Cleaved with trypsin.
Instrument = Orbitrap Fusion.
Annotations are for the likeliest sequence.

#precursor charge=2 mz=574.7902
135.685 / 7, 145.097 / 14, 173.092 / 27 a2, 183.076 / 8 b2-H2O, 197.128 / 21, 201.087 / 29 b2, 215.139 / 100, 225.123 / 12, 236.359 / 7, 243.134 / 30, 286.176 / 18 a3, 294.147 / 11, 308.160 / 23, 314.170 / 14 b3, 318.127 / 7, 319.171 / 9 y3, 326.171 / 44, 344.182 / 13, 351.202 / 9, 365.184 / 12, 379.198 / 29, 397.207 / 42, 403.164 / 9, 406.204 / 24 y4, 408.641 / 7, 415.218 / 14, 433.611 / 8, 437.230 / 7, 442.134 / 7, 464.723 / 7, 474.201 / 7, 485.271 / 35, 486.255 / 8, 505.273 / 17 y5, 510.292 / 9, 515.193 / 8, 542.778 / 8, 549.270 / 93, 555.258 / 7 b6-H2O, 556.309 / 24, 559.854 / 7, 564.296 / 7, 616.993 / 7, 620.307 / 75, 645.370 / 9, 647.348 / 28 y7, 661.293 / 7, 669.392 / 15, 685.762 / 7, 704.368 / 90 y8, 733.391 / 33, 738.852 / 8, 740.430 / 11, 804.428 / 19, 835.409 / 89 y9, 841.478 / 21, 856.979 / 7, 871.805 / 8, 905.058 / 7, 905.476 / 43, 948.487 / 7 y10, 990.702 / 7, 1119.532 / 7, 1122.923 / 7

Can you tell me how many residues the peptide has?
12 residues long.

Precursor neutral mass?
The m/z less the proton mass (1.00728), all multiplied by 2, is 1147.566 Da.

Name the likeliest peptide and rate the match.
EAIMGAAVSGSR
Confidence: 0.99

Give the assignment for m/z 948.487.
Peak at m/z 948.487, assigned y10: the last 10 residues (IMGAAVSGSR), charge 1+.